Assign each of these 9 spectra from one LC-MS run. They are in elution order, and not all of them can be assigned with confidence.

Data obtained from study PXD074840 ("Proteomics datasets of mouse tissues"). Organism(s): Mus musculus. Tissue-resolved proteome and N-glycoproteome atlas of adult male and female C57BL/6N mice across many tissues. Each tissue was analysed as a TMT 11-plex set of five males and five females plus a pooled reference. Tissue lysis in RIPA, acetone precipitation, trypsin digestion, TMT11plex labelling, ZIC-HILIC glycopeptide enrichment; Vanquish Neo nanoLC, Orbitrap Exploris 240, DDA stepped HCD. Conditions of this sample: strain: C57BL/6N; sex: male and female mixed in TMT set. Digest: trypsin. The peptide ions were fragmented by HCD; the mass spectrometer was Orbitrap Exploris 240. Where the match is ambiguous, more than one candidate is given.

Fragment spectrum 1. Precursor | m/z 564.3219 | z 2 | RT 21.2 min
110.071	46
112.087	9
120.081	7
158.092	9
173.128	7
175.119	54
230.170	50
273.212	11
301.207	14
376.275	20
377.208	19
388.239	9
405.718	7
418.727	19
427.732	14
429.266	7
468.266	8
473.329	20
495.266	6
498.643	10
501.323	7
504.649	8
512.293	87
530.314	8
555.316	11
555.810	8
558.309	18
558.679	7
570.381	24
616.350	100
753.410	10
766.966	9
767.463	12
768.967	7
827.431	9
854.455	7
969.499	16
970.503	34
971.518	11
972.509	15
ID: (tmt)-ASLDHTVR
Chance of being right: 0.99
Bonds covered: 7 of 7
Annotated peaks: 110.071 is Imm-H, 112.087 is Imm-R-NH3, 158.092 is y1-NH3, 175.119 is y1, 230.170 is intact tag, 273.212 is a1, 301.207 is b1, 377.208 is b5²⁺, 388.239 is b2, 418.727 is b6-H2O²⁺, 427.732 is b6²⁺, 473.329 is a3, 495.266 is y4-NH3, 501.323 is b3, 512.293 is y4, 555.316 is precursor-H2O²⁺, 555.810 is precursor-NH3²⁺, 616.350 is b4, 753.410 is b5, 827.431 is y7, 854.455 is b6

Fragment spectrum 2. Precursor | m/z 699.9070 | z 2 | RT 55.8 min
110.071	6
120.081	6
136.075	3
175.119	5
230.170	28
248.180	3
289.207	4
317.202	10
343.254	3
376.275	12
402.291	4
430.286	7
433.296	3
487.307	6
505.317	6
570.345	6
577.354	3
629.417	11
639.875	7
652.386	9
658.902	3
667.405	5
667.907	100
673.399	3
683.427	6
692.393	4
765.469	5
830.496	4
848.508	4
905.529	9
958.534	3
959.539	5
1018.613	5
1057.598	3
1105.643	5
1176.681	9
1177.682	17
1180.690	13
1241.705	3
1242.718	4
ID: (tmt)-SLGM(ox)IFEK(tmt)
Chance of being right: 0.99
Bonds covered: 7 of 7
Annotated peaks: 120.081 is Imm-F, 230.170 is intact tag, 289.207 is a1, 317.202 is b1, 376.275 is y1, 402.291 is a2, 430.286 is b2, 487.307 is b3, 505.317 is y2, 570.345 is b4-CH4SO, 652.386 is y3, 667.907 is precursor-CH4SO²⁺, 683.427 is b5-CH4SO, 765.469 is y4, 830.496 is b6-CH4SO, 848.508 is y5-CH4SO, 905.529 is y6-CH4SO, 959.539 is b7-CH4SO, 1018.613 is y7-CH4SO

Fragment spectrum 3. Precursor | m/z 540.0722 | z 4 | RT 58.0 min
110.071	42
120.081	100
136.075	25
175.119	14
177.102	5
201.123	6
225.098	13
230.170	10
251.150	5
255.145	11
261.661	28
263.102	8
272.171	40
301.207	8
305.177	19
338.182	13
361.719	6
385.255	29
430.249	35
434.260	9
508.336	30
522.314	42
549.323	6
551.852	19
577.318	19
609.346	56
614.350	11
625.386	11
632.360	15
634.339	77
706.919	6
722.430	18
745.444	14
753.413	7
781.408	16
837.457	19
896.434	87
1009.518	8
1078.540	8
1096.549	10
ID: (tmt)-GFPTIYFSPANK(tmt)K(tmt)
Chance of being right: 0.99
Bonds covered: 6 of 12
Annotated peaks: 120.081 is Imm-F, 136.075 is Imm-Y, 230.170 is intact tag, 434.260 is b2, 508.336 is y5²⁺, 551.852 is y6²⁺, 614.350 is b4-H2O, 625.386 is y7²⁺, 632.360 is b4, 706.919 is y8²⁺, 745.444 is b5
Looks chimeric with: (tmt)-AEFGFDLSHIPR/3 at m/z 539.96, with 175.119 is y1, 272.171 is y2, 385.255 is y3, 430.249 is b2, 522.314 is y4, 577.318 is b3, 609.346 is y5, 634.339 is b4, 722.430 is y6, 781.408 is b5, 837.457 is y7, 896.434 is b6, 1009.518 is b7, 1096.549 is b8

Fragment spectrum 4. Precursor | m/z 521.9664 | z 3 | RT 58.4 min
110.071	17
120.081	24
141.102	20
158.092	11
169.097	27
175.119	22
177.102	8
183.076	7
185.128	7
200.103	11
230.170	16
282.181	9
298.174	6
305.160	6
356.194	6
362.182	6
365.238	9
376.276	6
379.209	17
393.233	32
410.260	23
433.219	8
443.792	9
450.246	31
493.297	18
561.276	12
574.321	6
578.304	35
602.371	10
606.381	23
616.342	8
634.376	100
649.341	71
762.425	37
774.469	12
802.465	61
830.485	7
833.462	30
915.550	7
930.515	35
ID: (tmt)-YQIPALAQAGFR
Chance of being right: 0.99
Bonds covered: 9 of 11
Annotated peaks: 120.081 is Imm-F, 141.102 is internal-PA-CO, 158.092 is y1-NH3, 169.097 is internal-PA, 175.119 is y1, 185.128 is internal-AL, 200.103 is internal-AQ, 230.170 is intact tag, 282.181 is internal-IPA, 305.160 is y2-NH3, 362.182 is y3-NH3, 365.238 is a1, 379.209 is y3, 393.233 is b1, 433.219 is y4-NH3, 450.246 is y4, 493.297 is a2, 561.276 is y5-NH3, 578.304 is y5, 606.381 is a3, 634.376 is b3, 649.341 is y6, 762.425 is y7, 774.469 is a5, 802.465 is b5, 833.462 is y8, 915.550 is b6, 930.515 is y9

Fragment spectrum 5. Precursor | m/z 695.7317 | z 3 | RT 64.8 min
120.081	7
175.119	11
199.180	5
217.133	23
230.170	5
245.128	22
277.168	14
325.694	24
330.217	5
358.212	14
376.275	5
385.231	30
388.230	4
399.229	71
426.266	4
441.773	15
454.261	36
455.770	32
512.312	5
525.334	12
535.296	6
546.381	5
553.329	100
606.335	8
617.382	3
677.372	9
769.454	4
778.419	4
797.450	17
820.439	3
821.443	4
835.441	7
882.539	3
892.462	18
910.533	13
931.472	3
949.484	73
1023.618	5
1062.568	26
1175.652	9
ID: (ac)-GASGRLLRAVIM(ox)GAPGSGK(tmt)
Chance of being right: 0.60
Annotated peaks: 230.170 is intact tag, 376.275 is y1, 454.261 is b9-NH3²⁺, 512.312 is b10²⁺, 931.472 is y8-H2O, 949.484 is y8, 1023.618 is b10, 1062.568 is y9

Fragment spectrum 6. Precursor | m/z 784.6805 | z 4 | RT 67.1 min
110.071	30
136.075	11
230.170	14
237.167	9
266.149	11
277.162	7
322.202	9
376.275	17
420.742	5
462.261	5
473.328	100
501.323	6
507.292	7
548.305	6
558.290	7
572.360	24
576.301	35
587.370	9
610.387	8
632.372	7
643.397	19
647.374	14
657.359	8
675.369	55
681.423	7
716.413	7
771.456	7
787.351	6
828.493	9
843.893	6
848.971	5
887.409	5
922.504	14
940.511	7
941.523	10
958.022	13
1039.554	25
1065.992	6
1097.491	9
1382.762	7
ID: (tmt)-LSAAAQSTVYAFSARPLTGGEPVSLGSLR
Chance of being right: 0.90
Bonds covered: 11 of 28
Annotated peaks: 136.075 is Imm-Y, 230.170 is intact tag, 473.328 is a3, 501.323 is b3, 572.360 is b4, 632.372 is y6, 643.397 is b5, 771.456 is b6, 828.493 is y8, 848.971 is y17²⁺, 922.504 is y18²⁺, 940.511 is y9-NH3, 941.523 is b8-H2O, 958.022 is y19²⁺, 1039.554 is y20²⁺, 1382.762 is y14
Looks chimeric with: (tmt)-MAGSVPPALQLQDLTALEERHPDLVVEVAHPK(tmt)/5 at m/z 784.64, with 376.275 is y1, 576.301 is b4, 610.387 is y3, 675.369 is b5, 681.423 is y4

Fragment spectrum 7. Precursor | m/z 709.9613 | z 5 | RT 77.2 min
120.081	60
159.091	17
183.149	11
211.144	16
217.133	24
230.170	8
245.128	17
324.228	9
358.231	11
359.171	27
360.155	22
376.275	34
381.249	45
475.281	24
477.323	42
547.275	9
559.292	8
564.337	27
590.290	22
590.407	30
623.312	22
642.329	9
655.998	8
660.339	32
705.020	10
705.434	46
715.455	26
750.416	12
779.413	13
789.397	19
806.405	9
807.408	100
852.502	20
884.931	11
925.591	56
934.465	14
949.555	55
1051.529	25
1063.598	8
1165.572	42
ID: (tmt)-DVRPPHVNADHGDEVPFVFGSFFWGMK(tmt)
Chance of being right: 0.60
Annotated peaks: 120.081 is Imm-F, 159.091 is Imm-W, 230.170 is intact tag, 376.275 is y1, 547.275 is b13³⁺, 564.337 is y3, 590.290 is b14³⁺, 623.312 is b15³⁺, 750.416 is y4, 884.931 is b14²⁺, 934.465 is b15²⁺

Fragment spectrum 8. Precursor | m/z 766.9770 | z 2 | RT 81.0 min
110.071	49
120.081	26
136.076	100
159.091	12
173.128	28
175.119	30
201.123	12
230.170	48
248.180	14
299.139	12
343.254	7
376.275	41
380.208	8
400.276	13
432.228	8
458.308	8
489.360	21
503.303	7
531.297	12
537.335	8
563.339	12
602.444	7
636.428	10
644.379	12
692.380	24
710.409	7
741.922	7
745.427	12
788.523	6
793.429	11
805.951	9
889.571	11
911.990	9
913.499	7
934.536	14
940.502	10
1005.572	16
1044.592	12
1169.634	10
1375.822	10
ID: (tmt)-DSVLTWLLK(tmt)
Chance of being right: 0.99
Bonds covered: 7 of 8
Annotated peaks: 159.091 is Imm-W, 230.170 is intact tag, 376.275 is y1, 432.228 is b2, 489.360 is y2, 503.303 is a3, 531.297 is b3, 602.444 is y3, 644.379 is b4, 745.427 is b5, 788.523 is y4, 889.571 is y5, 913.499 is b6-H2O, 1044.592 is b7

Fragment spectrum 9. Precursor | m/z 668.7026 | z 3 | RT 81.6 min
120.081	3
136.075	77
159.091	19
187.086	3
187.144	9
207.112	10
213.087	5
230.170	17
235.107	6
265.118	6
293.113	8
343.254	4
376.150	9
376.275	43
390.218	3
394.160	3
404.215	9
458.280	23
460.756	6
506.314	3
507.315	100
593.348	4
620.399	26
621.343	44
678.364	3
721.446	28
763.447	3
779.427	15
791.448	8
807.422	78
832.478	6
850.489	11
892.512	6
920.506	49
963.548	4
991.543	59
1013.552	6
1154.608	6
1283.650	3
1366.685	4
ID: (tmt)-LDYWLAYETIMK(tmt)
Chance of being right: 0.99
Bonds covered: 11 of 11
Annotated peaks: 136.075 is Imm-Y, 159.091 is Imm-W, 207.112 is internal-AY-CO, 230.170 is intact tag, 235.107 is internal-AY, 265.118 is internal-YE-CO, 293.113 is internal-YE, 343.254 is b1, 376.150 is internal-YET-H2O, 376.275 is y1, 394.160 is internal-YET, 458.280 is b2, 507.315 is y2, 593.348 is a3, 620.399 is y3, 621.343 is b3, 721.446 is y4, 779.427 is a4, 807.422 is b4, 832.478 is y5-H2O, 850.489 is y5, 892.512 is a5, 920.506 is b5, 963.548 is a6, 991.543 is b6, 1013.552 is y6, 1154.608 is b7, 1283.650 is b8, 1366.685 is b9-H2O